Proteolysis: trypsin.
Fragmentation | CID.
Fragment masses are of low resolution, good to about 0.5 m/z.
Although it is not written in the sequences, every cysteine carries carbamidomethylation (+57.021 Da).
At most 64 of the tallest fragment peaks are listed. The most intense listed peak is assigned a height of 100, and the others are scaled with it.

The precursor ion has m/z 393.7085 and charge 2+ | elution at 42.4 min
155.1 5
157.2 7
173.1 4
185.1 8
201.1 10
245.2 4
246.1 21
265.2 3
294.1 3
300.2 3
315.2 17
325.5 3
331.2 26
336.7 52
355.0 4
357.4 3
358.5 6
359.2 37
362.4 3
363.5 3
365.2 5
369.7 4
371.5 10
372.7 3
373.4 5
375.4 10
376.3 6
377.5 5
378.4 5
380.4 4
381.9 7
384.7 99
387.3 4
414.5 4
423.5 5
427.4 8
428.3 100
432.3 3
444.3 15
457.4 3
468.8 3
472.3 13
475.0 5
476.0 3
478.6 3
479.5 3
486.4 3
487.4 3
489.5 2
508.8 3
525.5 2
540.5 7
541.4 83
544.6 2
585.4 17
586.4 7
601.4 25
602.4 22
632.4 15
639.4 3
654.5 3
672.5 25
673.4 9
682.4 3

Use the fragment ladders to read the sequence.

The precursor at m/z 393.7085, charge 2+, has a neutral mass of 785.402 Da.

Beginning at water plus a proton (19.018), read the y ions from the C-terminus:
y ion 155.1: +136.1 = residues not identified by this step
y ion 315.2: +160.1 = C(+57.02)
y ion 428.3: +113.1 = L/I
y ion 541.4: +113.1 = L/I
y ion 672.5: +131.1 = M
From the last y ion to the intact peptide (MH+): 113.9 = possibly N, or G + G

We read the b series from the N-terminus, starting from a proton (1.007):
b ion 246.1: +245.1 = a gap, perhaps M + N
b ion 359.2: +113.1 = L/I
b ion 472.3: +113.1 = L/I
b ion 632.4: +160.1 = C(+57.02)
Subtracting water and the last b ion from MH+: 136.0 = residues not identified by this step

Partial sequence: {113.9}MLLC{136.1}. I and L are not distinguished.

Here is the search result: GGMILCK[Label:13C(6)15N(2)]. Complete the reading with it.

GG accounts for the 113.9 gap (calc. 114.043).
K[Label:13C(6)15N(2)] accounts for the 136.1 gap (calc. 136.109).
Total: 785.402 Da calculated, 785.402 Da from the precursor.

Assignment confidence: 99%
Peak identities: 155.1 -> y1 | 246.1 -> b3 | 315.2 -> y2 | 336.7 -> y5²⁺ | 359.2 -> b4 | 384.7 -> precursor-H2O²⁺ | 428.3 -> y3 | 444.3 -> a5 | 472.3 -> b5 | 541.4 -> y4 | 632.4 -> b6 | 672.5 -> y5 | 673.4 -> y5 isotope